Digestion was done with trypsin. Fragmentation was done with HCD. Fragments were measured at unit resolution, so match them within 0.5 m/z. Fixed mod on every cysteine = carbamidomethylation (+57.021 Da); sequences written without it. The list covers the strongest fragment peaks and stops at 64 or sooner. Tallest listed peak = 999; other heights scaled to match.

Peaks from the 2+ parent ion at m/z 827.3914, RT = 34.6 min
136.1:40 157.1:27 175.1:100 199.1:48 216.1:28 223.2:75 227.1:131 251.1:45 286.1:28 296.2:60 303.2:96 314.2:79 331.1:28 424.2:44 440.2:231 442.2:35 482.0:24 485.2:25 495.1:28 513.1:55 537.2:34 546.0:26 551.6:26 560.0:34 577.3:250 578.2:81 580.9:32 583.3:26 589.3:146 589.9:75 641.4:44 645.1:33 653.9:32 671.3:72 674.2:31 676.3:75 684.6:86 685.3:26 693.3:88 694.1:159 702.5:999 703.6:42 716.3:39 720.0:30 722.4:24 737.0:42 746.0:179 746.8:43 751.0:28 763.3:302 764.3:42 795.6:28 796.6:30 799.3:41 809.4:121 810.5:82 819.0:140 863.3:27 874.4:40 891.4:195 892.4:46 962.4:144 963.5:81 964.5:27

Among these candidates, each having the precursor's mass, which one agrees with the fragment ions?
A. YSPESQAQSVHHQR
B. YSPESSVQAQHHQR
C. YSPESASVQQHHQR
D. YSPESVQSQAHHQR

YSPESQAQSVHHQR, choice A.

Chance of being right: 0.99
What each peak is: 702.5 -> y12²⁺ | 763.3 -> y6 or b7 | 577.3 -> y4 | 440.2 -> y3 | 891.4 -> y7 or b8 | 746.0 -> y13²⁺ | 589.3 -> y10²⁺ | 962.4 -> y8 | 175.1 -> y1 | 303.2 -> y2 | 578.2 -> y4+i | 963.5 -> y8+i | 223.2 -> a2 | 251.1 -> b2 | 653.9 -> y11²⁺ | 674.2 -> b6-H2O | 286.1 -> y2-NH3 | 863.3 -> a8 | 157.1 -> y1-H2O